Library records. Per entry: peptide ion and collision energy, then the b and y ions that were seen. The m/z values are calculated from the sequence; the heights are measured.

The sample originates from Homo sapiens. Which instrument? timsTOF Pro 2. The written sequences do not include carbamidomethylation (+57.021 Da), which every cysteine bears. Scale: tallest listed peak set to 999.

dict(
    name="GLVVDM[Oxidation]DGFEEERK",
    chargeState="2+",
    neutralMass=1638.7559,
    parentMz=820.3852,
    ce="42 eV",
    masses=[270.181,369.250,432.257,484.277,561.299,690.342,746.339,894.432,950.429,1009.458,1079.471,1156.494,1208.514,1271.521,1370.589],
    heights=[720,730,999,567,413,768,864,471,528,355,634,538,672,471,519],
    label=["b3","b4","y3","b5","y4","y5","b7","y7","b9","y8","b10","y9","b11","y10","y11"]
)

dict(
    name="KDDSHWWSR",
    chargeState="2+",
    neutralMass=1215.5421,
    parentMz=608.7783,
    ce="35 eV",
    masses=[448.230,583.247,634.310,769.326,771.369,858.401,973.427,1088.454],
    heights=[726,779,999,753,493,636,636,298],
    label=["y3","b5","y4","b6","y5","y6","y7","y8"]
)

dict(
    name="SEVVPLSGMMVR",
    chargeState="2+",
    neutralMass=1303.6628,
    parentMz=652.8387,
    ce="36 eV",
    masses=[217.082,316.150,593.290,680.322,793.406,890.459,900.450,989.527,1088.595],
    heights=[708,636,672,708,472,999,536,599,481],
    label=["b2","b3","y5","y6","y7","y8","b9","y9","y10"]
)